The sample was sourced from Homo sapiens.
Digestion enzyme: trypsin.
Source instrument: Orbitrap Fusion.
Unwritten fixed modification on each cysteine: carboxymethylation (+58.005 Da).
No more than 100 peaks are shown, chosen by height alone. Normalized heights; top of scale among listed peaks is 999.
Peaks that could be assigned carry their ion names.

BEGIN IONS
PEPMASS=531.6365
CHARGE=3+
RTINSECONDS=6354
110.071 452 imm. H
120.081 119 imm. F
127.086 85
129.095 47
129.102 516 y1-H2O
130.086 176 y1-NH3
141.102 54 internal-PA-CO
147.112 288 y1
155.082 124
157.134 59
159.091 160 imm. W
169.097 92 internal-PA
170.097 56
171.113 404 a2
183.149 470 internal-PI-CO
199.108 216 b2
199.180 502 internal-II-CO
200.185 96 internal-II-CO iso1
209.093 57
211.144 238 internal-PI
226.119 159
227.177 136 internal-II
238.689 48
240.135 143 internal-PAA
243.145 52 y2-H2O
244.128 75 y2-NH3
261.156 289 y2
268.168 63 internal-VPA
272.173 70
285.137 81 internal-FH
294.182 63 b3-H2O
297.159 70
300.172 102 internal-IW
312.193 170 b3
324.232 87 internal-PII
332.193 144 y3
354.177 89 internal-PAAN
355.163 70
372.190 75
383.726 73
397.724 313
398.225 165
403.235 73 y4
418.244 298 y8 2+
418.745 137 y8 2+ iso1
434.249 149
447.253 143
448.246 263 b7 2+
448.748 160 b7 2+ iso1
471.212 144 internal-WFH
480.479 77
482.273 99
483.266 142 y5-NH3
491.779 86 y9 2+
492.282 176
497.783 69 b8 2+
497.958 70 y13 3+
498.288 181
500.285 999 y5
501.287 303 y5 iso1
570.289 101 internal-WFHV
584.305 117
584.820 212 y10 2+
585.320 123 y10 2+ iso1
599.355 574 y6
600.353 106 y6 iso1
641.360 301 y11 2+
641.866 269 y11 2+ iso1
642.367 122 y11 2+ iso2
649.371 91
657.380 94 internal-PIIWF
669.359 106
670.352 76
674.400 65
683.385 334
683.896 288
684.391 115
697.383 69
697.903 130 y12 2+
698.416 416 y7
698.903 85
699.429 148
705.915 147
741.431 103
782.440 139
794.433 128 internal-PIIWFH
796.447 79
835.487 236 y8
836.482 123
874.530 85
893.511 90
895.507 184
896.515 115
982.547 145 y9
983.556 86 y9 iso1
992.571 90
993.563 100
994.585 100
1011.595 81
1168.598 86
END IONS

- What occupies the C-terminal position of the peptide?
  K (lysine).

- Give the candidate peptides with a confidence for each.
  TPIIWFHVVPAANK
Estimated confidence: firm